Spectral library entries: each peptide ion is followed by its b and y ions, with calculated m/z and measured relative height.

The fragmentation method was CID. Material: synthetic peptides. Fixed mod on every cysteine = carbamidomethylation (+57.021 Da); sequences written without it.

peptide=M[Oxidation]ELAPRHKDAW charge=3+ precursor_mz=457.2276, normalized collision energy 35
205.0972,21 y1
260.1317,6 y4++
276.1343,11 y2
277.0853,16 b2
390.1693,18 b3
391.1612,10 y3
406.7117,9 y6++
461.2065,1 b4
490.7567,58 y8++
519.2562,4 y4
547.2987,100 y9++
547.7742,75 b9++
583.2928,23 b10++
611.8200,43 y10++
656.3151,4 y5
714.3604,2 b6
812.4162,1 y6
851.4193,1 b7
909.4689,1 y7

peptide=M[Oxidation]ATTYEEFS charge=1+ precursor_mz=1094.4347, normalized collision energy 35
320.1275,1 b3
382.1609,1 y3
421.1751,2 b4
511.2035,2 y4
584.2385,11 b5
674.2668,8 y5
713.2811,22 b6
775.3145,10 y6
842.3237,62 b7
876.3622,10 y7
947.3993,1 y8
989.3921,100 b8

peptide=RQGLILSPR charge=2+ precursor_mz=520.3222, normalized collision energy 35
175.1190,14 y1
228.1399,1 b4++
272.1717,15 y2
285.1670,4 b2
293.1896,1 y5++
341.2239,3 b6++
342.1884,16 b3
359.2037,11 y3
378.2423,1 y7++
433.2664,11 b8++
442.2716,2 y8++
455.2725,17 b4
472.2878,15 y4
568.3566,22 b5
585.3719,12 y5
681.4406,50 b6
698.4559,8 y6
755.4774,35 y7
768.4727,100 b7
865.5254,16 b8
883.5359,88 y8